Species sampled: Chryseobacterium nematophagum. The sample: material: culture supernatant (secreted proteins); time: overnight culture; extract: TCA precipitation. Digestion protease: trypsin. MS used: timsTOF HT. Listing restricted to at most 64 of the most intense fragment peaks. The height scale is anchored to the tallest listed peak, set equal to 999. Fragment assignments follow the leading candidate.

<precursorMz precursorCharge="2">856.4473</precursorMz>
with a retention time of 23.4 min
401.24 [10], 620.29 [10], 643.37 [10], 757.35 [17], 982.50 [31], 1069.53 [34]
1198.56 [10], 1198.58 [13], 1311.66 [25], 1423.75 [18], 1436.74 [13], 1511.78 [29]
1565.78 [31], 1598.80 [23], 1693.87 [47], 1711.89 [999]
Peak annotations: 401.24 is b4, 620.29 is y5, 643.37 is b6, 757.35 is y6, 982.50 is y8, 1069.53 is y9, 1198.56 is y10, 1311.66 is y11, 1436.74 is b13, 1511.78 is y13, 1565.78 is b14, 1598.80 is y14, 1711.89 is parent
Candidate sequences:
#1 LSSILESPKHNTEEK (confidence 99%)
Modified residues: none; Formula: C73H122N20O27; Calculated mass: 1710.8788 Da; Bonds covered: 10 of 14; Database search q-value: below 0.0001; Precursor neutral mass: 1710.880 Da